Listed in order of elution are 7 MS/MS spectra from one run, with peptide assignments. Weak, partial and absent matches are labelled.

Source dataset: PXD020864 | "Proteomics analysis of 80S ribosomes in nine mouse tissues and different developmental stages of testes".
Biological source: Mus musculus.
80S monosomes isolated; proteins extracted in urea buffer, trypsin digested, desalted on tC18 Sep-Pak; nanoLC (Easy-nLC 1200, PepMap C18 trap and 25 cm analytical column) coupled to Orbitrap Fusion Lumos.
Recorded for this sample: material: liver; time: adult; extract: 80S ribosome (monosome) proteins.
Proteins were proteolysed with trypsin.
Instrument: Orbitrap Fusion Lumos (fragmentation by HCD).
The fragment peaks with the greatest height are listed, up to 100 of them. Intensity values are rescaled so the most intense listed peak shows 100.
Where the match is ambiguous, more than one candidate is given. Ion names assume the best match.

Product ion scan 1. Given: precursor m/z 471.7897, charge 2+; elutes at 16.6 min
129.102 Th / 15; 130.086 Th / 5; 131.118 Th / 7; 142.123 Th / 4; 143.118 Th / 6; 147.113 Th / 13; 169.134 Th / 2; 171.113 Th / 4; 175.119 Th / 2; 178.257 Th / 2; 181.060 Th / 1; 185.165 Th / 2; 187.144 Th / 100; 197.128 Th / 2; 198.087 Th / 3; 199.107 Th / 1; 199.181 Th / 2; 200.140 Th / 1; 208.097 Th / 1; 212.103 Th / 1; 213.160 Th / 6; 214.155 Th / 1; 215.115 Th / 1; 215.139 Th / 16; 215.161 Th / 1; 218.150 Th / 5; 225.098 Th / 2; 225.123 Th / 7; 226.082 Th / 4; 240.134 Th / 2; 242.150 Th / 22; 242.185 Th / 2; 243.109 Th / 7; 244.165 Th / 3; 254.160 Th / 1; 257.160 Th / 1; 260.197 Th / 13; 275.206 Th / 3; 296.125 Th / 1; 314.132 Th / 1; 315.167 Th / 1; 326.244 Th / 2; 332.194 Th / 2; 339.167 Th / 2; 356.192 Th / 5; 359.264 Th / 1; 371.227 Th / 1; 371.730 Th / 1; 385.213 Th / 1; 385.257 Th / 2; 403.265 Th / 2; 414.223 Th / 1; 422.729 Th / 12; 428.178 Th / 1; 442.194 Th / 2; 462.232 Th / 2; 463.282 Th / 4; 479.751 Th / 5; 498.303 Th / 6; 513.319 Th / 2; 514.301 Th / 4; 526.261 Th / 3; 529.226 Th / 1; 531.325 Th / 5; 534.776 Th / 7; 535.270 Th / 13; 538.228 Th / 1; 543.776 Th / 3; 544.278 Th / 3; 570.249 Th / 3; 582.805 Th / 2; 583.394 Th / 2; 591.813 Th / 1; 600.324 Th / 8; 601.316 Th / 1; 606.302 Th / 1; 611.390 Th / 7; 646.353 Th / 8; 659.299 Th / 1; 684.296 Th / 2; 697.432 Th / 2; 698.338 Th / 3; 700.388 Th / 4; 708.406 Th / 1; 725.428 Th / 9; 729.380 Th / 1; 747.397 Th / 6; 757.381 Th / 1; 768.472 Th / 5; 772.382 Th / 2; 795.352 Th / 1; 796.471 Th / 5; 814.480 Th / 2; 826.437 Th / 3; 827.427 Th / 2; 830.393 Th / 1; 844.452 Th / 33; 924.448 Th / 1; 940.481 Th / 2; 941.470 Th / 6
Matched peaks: 147.113 (y1 +K), 218.150 (y2 +A), 332.194 (y3 +N), 611.390 (b5), 725.428 (b6 +N), 796.471 (b7 +A), 130.086 (y1-NH3), 200.140 (y2-H2O), 315.167 (y3-NH3), 708.406 (b6-NH3), 129.102 (a1), 242.185 (a2), 583.394 (a5), 697.432 (a6), 768.472 (a7), 463.282 (precursor-NH3++)
Possible identities:
1) [+43.0058]-IIVKNNAK: doubtful, 30%
2) RVELLNAK: doubtful, 25%

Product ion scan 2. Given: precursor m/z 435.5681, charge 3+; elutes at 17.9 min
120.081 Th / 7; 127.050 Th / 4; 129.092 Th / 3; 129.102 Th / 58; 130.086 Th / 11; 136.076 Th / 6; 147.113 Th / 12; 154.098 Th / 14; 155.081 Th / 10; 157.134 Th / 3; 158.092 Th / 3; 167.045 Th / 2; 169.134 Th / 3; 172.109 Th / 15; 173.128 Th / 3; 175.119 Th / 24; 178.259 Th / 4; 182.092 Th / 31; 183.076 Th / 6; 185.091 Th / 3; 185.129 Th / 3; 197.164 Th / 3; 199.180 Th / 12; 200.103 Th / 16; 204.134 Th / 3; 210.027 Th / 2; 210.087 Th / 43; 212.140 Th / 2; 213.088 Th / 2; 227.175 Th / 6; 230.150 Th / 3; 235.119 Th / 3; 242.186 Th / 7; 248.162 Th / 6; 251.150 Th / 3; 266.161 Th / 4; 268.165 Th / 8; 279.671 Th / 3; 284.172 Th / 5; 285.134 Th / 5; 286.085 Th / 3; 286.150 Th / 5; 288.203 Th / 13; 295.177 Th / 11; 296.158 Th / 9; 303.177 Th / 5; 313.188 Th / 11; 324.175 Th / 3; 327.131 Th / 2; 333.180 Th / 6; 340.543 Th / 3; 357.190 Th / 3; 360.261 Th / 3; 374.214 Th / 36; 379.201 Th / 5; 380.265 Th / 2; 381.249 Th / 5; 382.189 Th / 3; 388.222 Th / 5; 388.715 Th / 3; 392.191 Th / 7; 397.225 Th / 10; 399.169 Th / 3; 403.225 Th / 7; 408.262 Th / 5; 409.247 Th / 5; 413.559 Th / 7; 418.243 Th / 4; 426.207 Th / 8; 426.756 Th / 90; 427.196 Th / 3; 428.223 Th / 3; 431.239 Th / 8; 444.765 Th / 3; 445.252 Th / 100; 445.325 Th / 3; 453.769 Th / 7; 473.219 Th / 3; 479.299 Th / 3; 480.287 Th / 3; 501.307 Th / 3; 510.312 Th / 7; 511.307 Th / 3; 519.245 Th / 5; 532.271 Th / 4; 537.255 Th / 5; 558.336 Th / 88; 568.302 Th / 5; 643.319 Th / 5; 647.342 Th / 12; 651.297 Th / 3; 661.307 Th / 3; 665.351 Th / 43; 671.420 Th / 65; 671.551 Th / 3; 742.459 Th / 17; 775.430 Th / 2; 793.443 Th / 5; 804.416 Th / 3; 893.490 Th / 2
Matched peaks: 147.113 (y1 +K), 284.172 (y2 +H), 431.239 (y3 +F), 568.302 (y4 +H), 665.351 (y5 +P), 333.180 (y5++), 793.443 (y6 +K), 397.225 (y6++), 453.769 (y7++ +L), 510.312 (y8++ +I), 340.543 (y8+++), 286.085 (b3 +N[-17.0265]GM), 399.169 (b4 +I), 129.102 (y1-H2O), 130.086 (y1-NH3), 266.161 (y2-H2O), 388.715 (y6-NH3++), 445.252 (y7-NH3++), 127.050 (a2), 382.189 (int PHF), 519.245 (int PHFH), 120.081 (imm(F))
Possible identities:
1) N[-17.0265]GMILKPHFHK: leaning, 70%

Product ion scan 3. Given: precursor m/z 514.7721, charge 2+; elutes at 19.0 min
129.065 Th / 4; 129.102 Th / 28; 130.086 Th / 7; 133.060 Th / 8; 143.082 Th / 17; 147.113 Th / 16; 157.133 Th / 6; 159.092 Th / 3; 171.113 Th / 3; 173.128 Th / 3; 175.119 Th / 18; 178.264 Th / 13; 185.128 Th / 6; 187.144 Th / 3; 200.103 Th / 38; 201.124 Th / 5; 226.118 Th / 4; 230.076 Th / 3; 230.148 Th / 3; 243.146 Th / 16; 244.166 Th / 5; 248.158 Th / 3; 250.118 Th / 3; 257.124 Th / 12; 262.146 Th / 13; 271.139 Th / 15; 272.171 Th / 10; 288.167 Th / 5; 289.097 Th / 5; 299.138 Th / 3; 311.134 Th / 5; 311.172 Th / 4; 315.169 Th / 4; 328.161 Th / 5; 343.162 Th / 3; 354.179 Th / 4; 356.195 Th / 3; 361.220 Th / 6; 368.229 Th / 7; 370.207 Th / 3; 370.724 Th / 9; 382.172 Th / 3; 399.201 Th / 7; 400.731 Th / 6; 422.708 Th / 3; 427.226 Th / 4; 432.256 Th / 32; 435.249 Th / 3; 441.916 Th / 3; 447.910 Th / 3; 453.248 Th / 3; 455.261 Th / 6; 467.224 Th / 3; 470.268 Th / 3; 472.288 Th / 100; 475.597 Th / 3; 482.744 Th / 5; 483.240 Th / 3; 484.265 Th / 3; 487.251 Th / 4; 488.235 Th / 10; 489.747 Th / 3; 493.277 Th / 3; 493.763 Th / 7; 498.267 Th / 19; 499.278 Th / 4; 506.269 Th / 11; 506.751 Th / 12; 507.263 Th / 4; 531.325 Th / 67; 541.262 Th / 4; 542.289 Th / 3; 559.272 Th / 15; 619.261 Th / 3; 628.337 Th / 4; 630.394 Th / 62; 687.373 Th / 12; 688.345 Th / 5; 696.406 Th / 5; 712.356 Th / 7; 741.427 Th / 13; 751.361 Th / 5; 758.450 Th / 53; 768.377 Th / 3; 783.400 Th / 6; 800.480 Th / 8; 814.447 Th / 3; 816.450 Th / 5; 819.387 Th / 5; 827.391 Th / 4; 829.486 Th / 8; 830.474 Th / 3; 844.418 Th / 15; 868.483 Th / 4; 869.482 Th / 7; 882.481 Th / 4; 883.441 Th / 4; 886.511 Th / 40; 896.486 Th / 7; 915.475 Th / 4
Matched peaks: 147.113 (y1 +K), 244.166 (y2 +P), 844.418 (y9), 422.708 (y9++), 185.128 (b2 +AI), 370.207 (b4 +NA), 498.267 (b6 +AG), 129.102 (y1-H2O), 130.086 (y1-NH3), 712.356 (y8-H2O), 827.391 (y9-NH3), 157.133 (a2)
Possible identities:
1) AINAAGASEPK: tentative, 45%

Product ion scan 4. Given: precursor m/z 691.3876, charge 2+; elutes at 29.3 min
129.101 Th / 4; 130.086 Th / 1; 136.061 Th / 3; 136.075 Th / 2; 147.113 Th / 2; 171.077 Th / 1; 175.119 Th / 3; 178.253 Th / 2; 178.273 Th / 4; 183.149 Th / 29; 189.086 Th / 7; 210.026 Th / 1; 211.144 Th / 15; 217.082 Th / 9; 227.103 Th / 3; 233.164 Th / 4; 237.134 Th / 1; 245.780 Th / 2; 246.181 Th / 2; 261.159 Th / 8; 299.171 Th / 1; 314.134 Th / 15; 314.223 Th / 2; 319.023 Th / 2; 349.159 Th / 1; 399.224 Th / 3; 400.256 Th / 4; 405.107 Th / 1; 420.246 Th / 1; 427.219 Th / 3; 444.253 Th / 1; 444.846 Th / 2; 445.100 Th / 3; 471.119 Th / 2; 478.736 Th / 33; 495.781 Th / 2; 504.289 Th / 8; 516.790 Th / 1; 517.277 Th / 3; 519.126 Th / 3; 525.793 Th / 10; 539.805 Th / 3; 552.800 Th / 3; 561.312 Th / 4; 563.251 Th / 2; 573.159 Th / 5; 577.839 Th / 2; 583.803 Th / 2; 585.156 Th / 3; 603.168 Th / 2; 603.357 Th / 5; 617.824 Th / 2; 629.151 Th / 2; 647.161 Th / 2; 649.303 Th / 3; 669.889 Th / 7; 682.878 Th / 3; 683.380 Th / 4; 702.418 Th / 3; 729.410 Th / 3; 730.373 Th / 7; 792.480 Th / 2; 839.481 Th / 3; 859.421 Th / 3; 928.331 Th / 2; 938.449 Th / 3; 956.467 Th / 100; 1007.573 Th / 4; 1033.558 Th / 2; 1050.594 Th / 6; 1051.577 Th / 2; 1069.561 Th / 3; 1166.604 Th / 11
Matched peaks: 175.119 (y1 +R), 504.289 (y4 +AK[+43.0058]S), 603.357 (y5 +V), 702.418 (y6 +V), 839.481 (y7 +H), 420.246 (y7++), 525.793 (y9++ +PN), 561.312 (y10++ +A), 261.159 (b2 +IF), 1033.558 (y9-NH3), 516.790 (y9-H2O++), 517.277 (y9-NH3++), 552.800 (y10-NH3++), 233.164 (a2), 682.878 (precursor-NH3++), 683.380 (precursor-NH3++ M+1)
Possible identities:
1) IFAPNHVVAK[+43.0058]SR: leaning, 75%

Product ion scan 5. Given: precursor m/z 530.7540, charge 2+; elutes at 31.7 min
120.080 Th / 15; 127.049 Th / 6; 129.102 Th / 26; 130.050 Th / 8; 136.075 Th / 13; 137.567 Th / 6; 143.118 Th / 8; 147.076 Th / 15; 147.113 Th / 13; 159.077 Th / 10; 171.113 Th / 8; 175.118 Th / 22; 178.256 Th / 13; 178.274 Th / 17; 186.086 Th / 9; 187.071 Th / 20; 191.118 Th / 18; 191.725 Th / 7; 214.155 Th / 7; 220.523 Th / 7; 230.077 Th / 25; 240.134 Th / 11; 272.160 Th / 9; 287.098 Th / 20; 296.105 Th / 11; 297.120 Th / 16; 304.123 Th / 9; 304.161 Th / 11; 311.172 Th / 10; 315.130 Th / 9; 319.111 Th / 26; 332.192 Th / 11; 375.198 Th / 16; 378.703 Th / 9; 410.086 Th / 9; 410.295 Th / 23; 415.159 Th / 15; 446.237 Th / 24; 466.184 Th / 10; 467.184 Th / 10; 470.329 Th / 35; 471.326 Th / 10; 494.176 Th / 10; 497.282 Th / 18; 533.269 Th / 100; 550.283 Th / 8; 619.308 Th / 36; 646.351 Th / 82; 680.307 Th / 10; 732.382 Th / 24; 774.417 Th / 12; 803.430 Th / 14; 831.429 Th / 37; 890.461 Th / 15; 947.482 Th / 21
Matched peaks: 175.118 (y1 +R), 304.161 (y2 +E), 375.198 (y3 +A), 446.237 (y4 +A), 533.269 (y5 +S), 646.351 (y6 +L), 774.417 (y7 +Q), 831.429 (y8 +G), 230.077 (b2 +[+43.0058]-GE), 287.098 (b3 +G), 415.159 (b4 +Q), 378.703 (y7-H2O++), 272.160 (int LSA), 297.120 (int EGQ-H2O), 315.130 (int EGQ)
Possible identities:
1) [+43.0058]-GEGQLSAAER: fairly confident, 90%

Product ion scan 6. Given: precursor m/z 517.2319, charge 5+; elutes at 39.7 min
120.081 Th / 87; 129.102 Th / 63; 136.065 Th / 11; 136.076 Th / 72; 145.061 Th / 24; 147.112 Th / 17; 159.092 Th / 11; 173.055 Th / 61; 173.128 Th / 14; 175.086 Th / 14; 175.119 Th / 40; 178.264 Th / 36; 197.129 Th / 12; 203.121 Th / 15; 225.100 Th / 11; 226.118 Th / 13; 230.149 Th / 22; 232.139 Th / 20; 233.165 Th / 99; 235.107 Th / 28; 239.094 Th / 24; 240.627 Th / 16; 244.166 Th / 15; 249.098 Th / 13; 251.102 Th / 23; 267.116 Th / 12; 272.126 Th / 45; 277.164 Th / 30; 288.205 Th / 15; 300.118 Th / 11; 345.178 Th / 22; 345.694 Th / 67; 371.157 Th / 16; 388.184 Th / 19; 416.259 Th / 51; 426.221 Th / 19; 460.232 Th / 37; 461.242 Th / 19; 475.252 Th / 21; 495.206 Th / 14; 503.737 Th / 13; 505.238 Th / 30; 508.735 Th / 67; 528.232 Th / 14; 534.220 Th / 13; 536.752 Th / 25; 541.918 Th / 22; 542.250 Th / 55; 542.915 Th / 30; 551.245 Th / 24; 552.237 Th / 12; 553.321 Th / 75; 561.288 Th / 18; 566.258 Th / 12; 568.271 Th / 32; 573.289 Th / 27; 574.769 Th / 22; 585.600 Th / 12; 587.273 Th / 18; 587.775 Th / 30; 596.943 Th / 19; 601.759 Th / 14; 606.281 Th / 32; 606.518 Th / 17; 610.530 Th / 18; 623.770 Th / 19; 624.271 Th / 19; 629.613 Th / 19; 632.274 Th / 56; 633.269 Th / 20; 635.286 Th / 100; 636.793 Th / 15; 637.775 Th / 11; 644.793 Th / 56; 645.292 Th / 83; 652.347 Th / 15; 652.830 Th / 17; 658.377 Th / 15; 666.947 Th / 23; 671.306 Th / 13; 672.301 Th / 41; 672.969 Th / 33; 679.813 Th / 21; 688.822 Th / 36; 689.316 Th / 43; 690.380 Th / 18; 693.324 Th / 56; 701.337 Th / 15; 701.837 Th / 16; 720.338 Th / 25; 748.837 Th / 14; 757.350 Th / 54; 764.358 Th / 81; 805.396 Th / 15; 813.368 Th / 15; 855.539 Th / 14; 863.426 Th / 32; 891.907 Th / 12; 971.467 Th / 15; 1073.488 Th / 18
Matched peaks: 175.119 (y1 +R), 288.205 (y2 +L), 416.259 (y3 +Q), 553.321 (y4 +H), 277.164 (y4++), 690.380 (y5 +H), 345.694 (y5++), 460.232 (y7++ +ND), 574.769 (y9++ +ND), 632.274 (y10++ +D), 688.822 (y11++ +L), 757.350 (y12++ +H), 505.238 (y12+++), 596.943 (y14+++ +FQ), 635.286 (y15+++ +D), 813.368 (y19+++), 145.061 (b1 +[+43.0058]-T), 388.184 (b3 +KD), 551.245 (b4 +Y), 508.735 (y8-H2O++), 566.258 (y9-NH3++), 623.770 (y10-NH3++), 679.813 (y11-H2O++), 748.837 (y12-NH3++), 371.157 (b3-NH3), 534.220 (b4-NH3), 120.081 (imm(F)), 136.076 (imm(Y)), 624.271 (y10-NH3++ M+1)
Possible identities:
1) [+43.0058]-TKDYQDFQHLDNDNDHHQLR: fairly confident, 90%

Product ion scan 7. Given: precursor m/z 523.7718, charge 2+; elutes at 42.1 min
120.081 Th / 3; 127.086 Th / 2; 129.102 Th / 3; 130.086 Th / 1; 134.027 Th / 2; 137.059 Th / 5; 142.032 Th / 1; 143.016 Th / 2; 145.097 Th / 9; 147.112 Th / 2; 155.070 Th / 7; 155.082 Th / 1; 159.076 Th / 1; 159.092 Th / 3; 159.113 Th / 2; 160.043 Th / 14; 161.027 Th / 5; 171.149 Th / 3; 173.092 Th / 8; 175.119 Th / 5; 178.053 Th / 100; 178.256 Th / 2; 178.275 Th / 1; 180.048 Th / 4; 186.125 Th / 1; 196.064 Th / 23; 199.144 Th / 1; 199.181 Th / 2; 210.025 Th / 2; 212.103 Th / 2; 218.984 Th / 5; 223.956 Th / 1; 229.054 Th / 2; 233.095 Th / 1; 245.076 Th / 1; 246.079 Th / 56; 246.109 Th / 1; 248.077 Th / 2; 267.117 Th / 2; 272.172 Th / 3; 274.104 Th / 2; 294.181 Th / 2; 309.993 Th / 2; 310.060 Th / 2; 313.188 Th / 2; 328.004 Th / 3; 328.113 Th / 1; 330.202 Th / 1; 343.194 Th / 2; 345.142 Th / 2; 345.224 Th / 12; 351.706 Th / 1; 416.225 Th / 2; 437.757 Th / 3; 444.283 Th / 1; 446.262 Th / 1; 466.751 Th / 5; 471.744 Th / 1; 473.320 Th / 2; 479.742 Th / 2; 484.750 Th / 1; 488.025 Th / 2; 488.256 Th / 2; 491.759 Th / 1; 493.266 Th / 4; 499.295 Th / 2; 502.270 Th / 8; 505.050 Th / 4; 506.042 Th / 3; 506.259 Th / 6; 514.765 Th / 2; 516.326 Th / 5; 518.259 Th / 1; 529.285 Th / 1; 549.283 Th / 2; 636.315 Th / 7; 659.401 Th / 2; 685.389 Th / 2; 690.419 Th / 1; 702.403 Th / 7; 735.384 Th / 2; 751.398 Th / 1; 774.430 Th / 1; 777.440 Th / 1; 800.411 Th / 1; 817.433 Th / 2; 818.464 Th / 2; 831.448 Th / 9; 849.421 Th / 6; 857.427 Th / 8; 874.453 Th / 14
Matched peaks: 175.119 (y1 +R), 345.224 (y3 +GL), 516.326 (y4 +K[+43.0058]), 702.403 (y5 +W), 351.706 (y5++), 817.433 (y6 +D), 874.453 (y7 +G), 488.256 (y8++ +T), 173.092 (b2 +AT), 345.142 (b4 +GD), 499.295 (y4-NH3), 343.194 (y5-NH3++), 800.411 (y6-NH3), 857.427 (y7-NH3), 479.742 (y8-NH3++), 155.082 (b2-H2O), 212.103 (b3-H2O), 145.097 (a2), 514.765 (precursor-H2O++), 274.104 (int TGD), 159.092 (imm(W))
Possible identities:
1) ATGDWK[+43.0058]GLR: fairly confident, 90%